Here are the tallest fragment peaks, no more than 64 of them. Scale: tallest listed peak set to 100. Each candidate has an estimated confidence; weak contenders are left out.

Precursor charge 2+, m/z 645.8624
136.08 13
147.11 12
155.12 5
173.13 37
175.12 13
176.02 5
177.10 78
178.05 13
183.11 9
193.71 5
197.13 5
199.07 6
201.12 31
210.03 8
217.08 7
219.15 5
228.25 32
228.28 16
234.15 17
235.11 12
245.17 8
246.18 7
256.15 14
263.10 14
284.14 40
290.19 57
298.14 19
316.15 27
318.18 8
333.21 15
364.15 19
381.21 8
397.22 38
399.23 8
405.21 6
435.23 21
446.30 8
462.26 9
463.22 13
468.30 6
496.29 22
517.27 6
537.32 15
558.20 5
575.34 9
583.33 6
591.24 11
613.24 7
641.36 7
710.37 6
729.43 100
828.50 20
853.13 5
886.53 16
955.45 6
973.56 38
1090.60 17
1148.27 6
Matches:
- VTDFVPWIVSK, probability 0.99
Elemental formula: C63H95N13O16
Calculated mass: 1289.7020 Da
Mass error: +6.4 ppm
Intensity explained: 44%
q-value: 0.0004
Source protein: CLIP domain-containing serine protease 2 (LOC112468967, A0A6J1RHB1)
Residues: 232-242
Neutral mass: 1289.710 Da
Peaks accounted for: 147.11 y1, 173.13 a2, 183.11 b2-H2O, 201.12 b2, 234.15 y2, 298.14 b3-H2O, 316.15 b3, 333.21 y3, 364.15 internal TDF, 397.22 internal PWI, 435.23 a4, 446.30 y4, 463.22 b4, 496.29 internal VPWI, 583.33 internal PWIVS, 729.43 y6, 828.50 y7, 1090.60 y9

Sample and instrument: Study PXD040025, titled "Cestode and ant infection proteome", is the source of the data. The biological source of the sample is Temnothorax nylanderi. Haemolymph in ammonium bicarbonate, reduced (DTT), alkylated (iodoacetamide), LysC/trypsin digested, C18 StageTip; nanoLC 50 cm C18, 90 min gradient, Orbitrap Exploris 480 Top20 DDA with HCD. Peptides were generated by digestion with trypsin. Fragmentation by HCD.